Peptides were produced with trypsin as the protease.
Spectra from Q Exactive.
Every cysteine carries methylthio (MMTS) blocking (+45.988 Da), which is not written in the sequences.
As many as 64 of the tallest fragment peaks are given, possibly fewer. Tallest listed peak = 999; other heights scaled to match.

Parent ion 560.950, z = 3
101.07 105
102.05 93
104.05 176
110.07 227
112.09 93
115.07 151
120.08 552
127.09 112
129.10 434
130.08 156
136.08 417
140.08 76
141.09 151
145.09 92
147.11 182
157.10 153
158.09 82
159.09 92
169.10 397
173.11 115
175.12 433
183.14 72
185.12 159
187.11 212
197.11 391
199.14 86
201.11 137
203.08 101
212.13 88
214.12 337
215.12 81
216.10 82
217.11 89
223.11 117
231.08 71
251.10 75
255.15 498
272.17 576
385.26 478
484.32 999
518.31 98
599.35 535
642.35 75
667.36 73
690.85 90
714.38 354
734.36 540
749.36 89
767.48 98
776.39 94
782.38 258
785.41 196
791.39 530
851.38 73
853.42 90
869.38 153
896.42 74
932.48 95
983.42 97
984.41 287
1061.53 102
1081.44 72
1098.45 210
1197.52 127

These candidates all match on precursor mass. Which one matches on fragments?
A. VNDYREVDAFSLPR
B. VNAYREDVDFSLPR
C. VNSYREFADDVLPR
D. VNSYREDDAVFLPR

C, that is, VNSYREFADDVLPR. Totals of matched b and y ions: 6 for A, 6 for B, 16 for C and 10 for D.

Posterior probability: 0.99
Peak annotations:
102.05  imm. E
112.09  imm. R-NH3
120.08  imm. F
136.08  imm. Y
158.09  y1-NH3
175.12  y1
214.12  b2
255.15  y2-NH3
272.17  y2
385.26  y3
484.32  y4
599.35  y5
690.85  y11 2+
714.38  y6
734.36  y12 2+
749.36  b6
782.38  y13-H2O 2+
785.41  y7
791.39  y13 2+
896.42  b7
932.48  y8
1061.53  y9
1197.52  b10